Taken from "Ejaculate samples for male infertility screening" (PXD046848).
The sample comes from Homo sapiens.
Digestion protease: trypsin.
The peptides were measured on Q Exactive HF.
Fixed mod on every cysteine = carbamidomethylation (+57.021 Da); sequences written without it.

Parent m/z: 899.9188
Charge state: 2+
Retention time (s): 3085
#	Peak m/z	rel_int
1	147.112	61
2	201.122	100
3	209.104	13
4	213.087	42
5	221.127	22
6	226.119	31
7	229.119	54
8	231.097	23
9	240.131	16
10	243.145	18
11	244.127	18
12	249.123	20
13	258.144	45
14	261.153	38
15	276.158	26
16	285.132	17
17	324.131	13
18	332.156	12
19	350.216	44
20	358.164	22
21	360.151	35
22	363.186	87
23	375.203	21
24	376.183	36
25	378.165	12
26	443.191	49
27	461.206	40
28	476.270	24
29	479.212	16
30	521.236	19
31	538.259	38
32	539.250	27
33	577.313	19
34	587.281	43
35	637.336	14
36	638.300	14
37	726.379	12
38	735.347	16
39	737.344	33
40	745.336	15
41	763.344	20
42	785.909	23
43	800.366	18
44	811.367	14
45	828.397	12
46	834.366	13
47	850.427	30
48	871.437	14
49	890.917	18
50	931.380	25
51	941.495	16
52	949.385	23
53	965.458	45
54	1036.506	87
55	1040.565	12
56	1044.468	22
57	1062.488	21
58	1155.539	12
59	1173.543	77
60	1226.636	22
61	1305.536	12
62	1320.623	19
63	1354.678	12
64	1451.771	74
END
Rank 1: ETFTFHADICTLSEK
Confidence in the match: 99%
PTMs: only the fixed ones
Chemical formula: C79H119N19O27S
Theoretical neutral mass: 1797.8244 Da
Mass error: -0.7 ppm
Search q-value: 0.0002
Protein: Albumin (ALB, P02768)
Observed mass: 1797.823 Da
Cleavage: one end was not made by the enzyme
Assigned peaks:
147.112: y1
201.122: int LS
209.104: int HA
213.087: b2-H2O
221.127: int TF-CO
229.119: int DI
231.097: b2
249.123: int TF
258.144: y2-H2O
276.158: y2
285.132: int FH
324.131: int HAD
360.151: b3-H2O
363.186: y3
378.165: b3
461.206: b4-H2O
476.270: y4
479.212: b4
577.313: y5
587.281: y10++
735.347: a6
737.344: y6
745.336: b6-H2O
763.344: b6
834.366: b7
850.427: y7
890.917: p-H2O++
965.458: y8
1036.506: y9
1044.468: b9-H2O
1062.488: b9
1155.539: y10-H2O
1173.543: y10
1320.623: y11